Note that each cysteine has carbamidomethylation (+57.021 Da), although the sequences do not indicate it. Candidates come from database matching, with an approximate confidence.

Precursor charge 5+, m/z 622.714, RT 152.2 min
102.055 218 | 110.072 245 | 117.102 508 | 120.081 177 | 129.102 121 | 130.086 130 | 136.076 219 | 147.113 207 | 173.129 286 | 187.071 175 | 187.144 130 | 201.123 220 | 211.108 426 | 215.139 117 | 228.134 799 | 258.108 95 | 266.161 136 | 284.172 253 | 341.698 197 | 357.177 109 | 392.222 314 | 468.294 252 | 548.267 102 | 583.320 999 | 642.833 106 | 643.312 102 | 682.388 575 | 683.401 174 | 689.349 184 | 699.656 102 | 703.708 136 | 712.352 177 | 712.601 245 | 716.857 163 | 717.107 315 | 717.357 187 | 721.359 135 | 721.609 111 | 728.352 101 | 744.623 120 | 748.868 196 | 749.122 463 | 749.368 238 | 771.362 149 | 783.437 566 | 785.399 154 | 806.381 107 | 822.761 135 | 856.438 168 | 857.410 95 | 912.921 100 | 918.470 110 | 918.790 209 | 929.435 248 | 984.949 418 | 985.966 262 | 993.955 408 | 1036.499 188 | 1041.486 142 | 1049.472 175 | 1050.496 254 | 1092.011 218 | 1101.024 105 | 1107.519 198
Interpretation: VQEGETIEDGARRELQEESGLTVDALHK (confidence 0.99)
Modified residues: none
Elemental formula: C129H213N39O50
Calculated mass: 3108.5323 Da
Explained intensity: 53%
Cleavages seen: 14 of 27
Protein: Oxidized purine nucleoside triphosphate hydrolase (NUDT1, P36639)
Residues: 39-66
Order not shown by the fragments: V1-Q2, G4-E5, I7-D9, G10-R12, E14-G20, A25-L26
Peaks accounted for: imm(E) = 102.055; imm(H) = 110.072; y1-H2O = 129.102; y1-NH3 = 130.086; y1 = 147.113; int. TV-CO = 173.129; int. EG = 187.071; int. TI-CO = 187.144; int. TV = 201.123; b2-NH3 = 211.108; int. TI = 215.139; b2 = 228.134; int. QE = 258.108; y2-H2O = 266.161; y2 = 284.172; y6^2+ = 341.698; b3 = 357.177; y7^2+ = 392.222; y4 = 468.294; y5 = 583.320; b12^2+ = 643.312; y6 = 682.388; y19^3+ = 703.708; b13-H2O^2+ = 712.352; b13^2+ = 721.359; y7 = 783.437; y22^3+ = 822.761; y23^3+ = 856.438; y25^3+ = 918.470; b20^2+ = 1107.519

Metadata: The origin of the sample is Homo sapiens. Conditions of this sample: material: colorectal tissue, microdissected cells (FFPE); clinical group: cancer. The sample was digested using trypsin. Fragmentation by HCD.